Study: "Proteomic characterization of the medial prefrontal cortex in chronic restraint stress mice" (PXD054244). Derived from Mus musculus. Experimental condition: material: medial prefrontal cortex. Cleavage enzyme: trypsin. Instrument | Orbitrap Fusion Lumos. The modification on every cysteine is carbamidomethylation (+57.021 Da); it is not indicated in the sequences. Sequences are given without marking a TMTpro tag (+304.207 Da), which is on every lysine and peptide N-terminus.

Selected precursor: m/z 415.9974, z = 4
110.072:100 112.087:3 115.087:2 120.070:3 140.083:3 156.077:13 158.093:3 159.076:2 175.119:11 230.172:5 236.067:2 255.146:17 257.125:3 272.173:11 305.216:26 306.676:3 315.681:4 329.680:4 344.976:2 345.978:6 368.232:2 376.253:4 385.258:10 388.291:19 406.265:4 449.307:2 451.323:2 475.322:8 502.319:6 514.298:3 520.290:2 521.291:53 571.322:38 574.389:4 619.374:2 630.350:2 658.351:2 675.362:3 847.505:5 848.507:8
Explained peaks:
m/z 175.119: y1 +R
m/z 272.173: y2 +P
m/z 385.258: y3 +L
m/z 514.298: y4 +E
m/z 571.322: y5 +G
m/z 502.319: y6^2 +K
m/z 406.265: b1 +T
m/z 521.291: b2 +D
m/z 658.351: b3 +H
m/z 329.680: b3^2
m/z 158.093: y1-17
m/z 255.146: y2-17
m/z 368.232: y3-17
m/z 630.350: a3
m/z 619.374: internal KGE
m/z 110.072: immonium H
m/z 112.087: immonium R-17
m/z 305.216: tag ion
Candidates, best first: {"TDHKGELPR": 0.99}
Formula: C60[13C]14H123N17[15N]4O21; Calculated monoisotopic mass: 1659.9553 Da; Error: +3.1 ppm; Backbone bonds with an ion: 8 of 8; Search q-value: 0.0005; Stretches of unproven order: none